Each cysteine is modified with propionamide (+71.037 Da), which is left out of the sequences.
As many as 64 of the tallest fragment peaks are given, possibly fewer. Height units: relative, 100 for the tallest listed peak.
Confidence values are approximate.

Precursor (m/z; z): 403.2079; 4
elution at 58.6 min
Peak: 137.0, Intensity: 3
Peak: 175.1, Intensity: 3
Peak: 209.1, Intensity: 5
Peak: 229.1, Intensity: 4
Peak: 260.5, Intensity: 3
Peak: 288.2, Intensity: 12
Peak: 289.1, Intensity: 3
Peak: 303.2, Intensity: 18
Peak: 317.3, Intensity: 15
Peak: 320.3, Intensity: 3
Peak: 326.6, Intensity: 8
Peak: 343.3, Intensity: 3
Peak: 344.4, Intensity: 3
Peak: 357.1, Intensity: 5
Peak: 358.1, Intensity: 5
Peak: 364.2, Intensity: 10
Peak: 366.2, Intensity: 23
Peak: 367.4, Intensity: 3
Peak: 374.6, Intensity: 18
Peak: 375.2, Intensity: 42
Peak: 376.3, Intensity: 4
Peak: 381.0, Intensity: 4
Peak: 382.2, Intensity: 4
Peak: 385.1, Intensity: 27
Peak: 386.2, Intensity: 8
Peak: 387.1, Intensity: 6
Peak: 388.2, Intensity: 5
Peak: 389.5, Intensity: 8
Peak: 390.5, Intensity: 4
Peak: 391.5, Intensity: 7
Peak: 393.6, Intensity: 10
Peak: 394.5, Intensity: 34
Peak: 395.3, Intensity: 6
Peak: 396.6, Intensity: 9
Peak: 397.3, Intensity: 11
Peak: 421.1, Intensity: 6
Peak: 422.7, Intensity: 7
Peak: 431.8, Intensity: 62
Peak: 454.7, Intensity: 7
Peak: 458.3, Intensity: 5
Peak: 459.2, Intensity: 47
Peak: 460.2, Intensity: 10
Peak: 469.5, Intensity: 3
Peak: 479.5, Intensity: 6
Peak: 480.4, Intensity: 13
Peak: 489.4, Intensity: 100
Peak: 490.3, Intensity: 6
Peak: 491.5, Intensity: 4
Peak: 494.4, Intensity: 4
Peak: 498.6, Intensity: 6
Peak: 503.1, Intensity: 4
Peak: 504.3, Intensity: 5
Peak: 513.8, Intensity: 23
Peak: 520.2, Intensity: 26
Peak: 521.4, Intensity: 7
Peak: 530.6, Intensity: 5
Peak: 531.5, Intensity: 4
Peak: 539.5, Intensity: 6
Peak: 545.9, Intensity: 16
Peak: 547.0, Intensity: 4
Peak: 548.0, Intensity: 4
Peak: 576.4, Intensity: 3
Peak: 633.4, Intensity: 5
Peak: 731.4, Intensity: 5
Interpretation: KNYNLDITEEDKK (0.99)
Modified residues: none
Mass error: +1.8 ppm
Bond coverage: 4 of 12
Protein: 6-phospho-beta-glucosidase, bglA7 (bglA7, Q184X3)
Position in protein: 285-297
Marked peaks:
Peak: 137.0, Intensity: 3 n/a
Peak: 175.1, Intensity: 3 n/a
Peak: 209.1, Intensity: 5 n/a
Peak: 229.1, Intensity: 4 n/a
Peak: 260.5, Intensity: 3 n/a
Peak: 288.2, Intensity: 12 n/a
Peak: 289.1, Intensity: 3 n/a
Peak: 303.2, Intensity: 18 n/a
Peak: 317.3, Intensity: 15 b5(2+)
Peak: 320.3, Intensity: 3 n/a
Peak: 326.6, Intensity: 8 n/a
Peak: 343.3, Intensity: 3 n/a
Peak: 344.4, Intensity: 3 n/a
Peak: 357.1, Intensity: 5 n/a
Peak: 358.1, Intensity: 5 n/a
Peak: 364.2, Intensity: 10 n/a
Peak: 366.2, Intensity: 23 n/a
Peak: 367.4, Intensity: 3 n/a
Peak: 374.6, Intensity: 18 b6(2+)
Peak: 375.2, Intensity: 42 y6(2+)
Peak: 376.3, Intensity: 4 n/a
Peak: 381.0, Intensity: 4 n/a
Peak: 382.2, Intensity: 4 n/a
Peak: 385.1, Intensity: 27 n/a
Peak: 386.2, Intensity: 8 n/a
Peak: 387.1, Intensity: 6 n/a
Peak: 388.2, Intensity: 5 n/a
Peak: 389.5, Intensity: 8 n/a
Peak: 390.5, Intensity: 4 n/a
Peak: 391.5, Intensity: 7 n/a
Peak: 393.6, Intensity: 10 n/a
Peak: 394.5, Intensity: 34 n/a
Peak: 395.3, Intensity: 6 n/a
Peak: 396.6, Intensity: 9 n/a
Peak: 397.3, Intensity: 11 n/a
Peak: 421.1, Intensity: 6 n/a
Peak: 422.7, Intensity: 7 n/a
Peak: 431.8, Intensity: 62 y7(2+)
Peak: 454.7, Intensity: 7 n/a
Peak: 458.3, Intensity: 5 n/a
Peak: 459.2, Intensity: 47 n/a
Peak: 460.2, Intensity: 10 n/a
Peak: 469.5, Intensity: 3 n/a
Peak: 479.5, Intensity: 6 n/a
Peak: 480.4, Intensity: 13 y8-H2O(2+)
Peak: 489.4, Intensity: 100 y8(2+)
Peak: 490.3, Intensity: 6 n/a
Peak: 491.5, Intensity: 4 n/a
Peak: 494.4, Intensity: 4 n/a
Peak: 498.6, Intensity: 6 n/a
Peak: 503.1, Intensity: 4 n/a
Peak: 504.3, Intensity: 5 n/a
Peak: 513.8, Intensity: 23 n/a
Peak: 520.2, Intensity: 26 b4
Peak: 521.4, Intensity: 7 b4 13C
Peak: 530.6, Intensity: 5 n/a
Peak: 531.5, Intensity: 4 n/a
Peak: 539.5, Intensity: 6 n/a
Peak: 545.9, Intensity: 16 y9(2+)
Peak: 547.0, Intensity: 4 n/a
Peak: 548.0, Intensity: 4 n/a
Peak: 576.4, Intensity: 3 n/a
Peak: 633.4, Intensity: 5 b5
Peak: 731.4, Intensity: 5 n/a

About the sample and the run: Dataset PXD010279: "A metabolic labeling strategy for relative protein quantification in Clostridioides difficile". This sample is of Clostridioides difficile 630 origin. Recorded for this sample: strain: 630Δerm; material: cells; extract: cytosolic protein fraction; medium: brain heart infusion (BHI) complex medium; time: late exponential phase; internal standard: 15N-labelled cells grown on 15N-CDCM. Digestion of the proteins employed trypsin. Run on LTQ Orbitrap Velos, fragmented with CID. Fragments were measured at unit resolution, so match them within 0.5 m/z.